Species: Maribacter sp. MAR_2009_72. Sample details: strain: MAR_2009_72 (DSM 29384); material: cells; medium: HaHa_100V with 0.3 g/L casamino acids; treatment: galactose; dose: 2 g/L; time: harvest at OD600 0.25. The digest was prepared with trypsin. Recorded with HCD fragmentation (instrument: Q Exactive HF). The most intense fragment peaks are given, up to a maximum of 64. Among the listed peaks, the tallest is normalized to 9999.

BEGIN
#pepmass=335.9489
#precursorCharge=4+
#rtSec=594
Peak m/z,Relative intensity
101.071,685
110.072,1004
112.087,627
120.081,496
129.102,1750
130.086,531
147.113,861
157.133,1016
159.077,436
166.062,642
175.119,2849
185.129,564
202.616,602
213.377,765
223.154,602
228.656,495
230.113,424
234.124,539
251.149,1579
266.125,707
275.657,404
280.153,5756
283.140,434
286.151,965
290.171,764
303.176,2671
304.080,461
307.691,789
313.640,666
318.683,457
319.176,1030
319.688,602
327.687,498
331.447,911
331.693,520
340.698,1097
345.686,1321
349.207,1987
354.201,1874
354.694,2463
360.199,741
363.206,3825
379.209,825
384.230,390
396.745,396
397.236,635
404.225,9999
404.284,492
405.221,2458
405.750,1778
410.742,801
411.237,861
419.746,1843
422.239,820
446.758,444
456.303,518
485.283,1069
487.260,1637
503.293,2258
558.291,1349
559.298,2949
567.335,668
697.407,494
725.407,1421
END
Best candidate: RKPGQSAIVTQR (prob. 0.99)
Modifications: none; Calculated mass: 1339.7684 Da; Mass error: -1.4 ppm; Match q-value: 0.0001; Measured neutral mass: 1339.766 Da; Residues whose order the peaks leave open: R1-Q5
What each peak is: 101.071 imm Q; 112.087 imm R-NH3; 157.133 internal AI-CO; 159.077 internal SA; 175.119 y1; 185.129 internal AI; 202.616 y3²⁺; 230.113 internal TQ; 275.657 b5-NH3²⁺; 283.140 internal PGQ; 286.151 y2-NH3; 303.176 y2; 318.683 b6-H2O²⁺; 319.176 b6-NH3²⁺; 327.687 b6²⁺; 331.447 precursor-H2O⁴⁺; 331.693 precursor-NH3⁴⁺; 354.201 b7-H2O²⁺; 354.694 b7-NH3²⁺; 363.206 b7²⁺; 379.209 y7-NH3²⁺; 404.225 y3; 410.742 b8-H2O²⁺; 411.237 b8-NH3²⁺; 419.746 b8²⁺; 485.283 y4-H2O; 503.293 y4; 567.335 b5; 697.407 a7; 725.407 b7